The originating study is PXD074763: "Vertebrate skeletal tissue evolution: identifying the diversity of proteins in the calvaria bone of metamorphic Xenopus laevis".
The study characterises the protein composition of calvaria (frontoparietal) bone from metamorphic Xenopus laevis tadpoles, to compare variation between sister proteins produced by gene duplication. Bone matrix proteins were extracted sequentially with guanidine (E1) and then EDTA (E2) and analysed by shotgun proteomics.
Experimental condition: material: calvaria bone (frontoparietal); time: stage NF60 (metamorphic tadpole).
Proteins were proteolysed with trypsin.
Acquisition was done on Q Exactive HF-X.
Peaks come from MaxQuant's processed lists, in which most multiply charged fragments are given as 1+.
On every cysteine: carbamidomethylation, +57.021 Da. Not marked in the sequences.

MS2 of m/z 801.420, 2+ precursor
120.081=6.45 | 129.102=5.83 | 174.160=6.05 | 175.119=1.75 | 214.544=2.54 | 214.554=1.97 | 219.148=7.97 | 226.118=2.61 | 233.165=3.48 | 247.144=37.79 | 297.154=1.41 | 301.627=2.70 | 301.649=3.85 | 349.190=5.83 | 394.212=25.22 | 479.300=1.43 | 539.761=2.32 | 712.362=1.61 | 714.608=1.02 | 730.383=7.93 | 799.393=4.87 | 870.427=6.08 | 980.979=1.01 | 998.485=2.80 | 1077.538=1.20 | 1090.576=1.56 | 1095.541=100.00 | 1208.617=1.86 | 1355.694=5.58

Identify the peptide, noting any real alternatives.
VFFIPQASSTSYVR [99%]

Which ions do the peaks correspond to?
- imm. F, 120.081
- y1, 175.119
- a2, 219.148
- PQ internal, 226.118
- b2, 247.144
- PQA internal, 297.154
- b3, 394.212
- y10-NH3²⁺, 539.761
- y6, 712.362
- y7, 799.393
- y8, 870.427
- y9, 998.485
- y10-H2O, 1077.538
- y10, 1095.541
- y11, 1208.617
- y12, 1355.694

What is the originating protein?
Pentraxin family member (LOC108699321, A0A1L8FBB8), residues 27 to 40.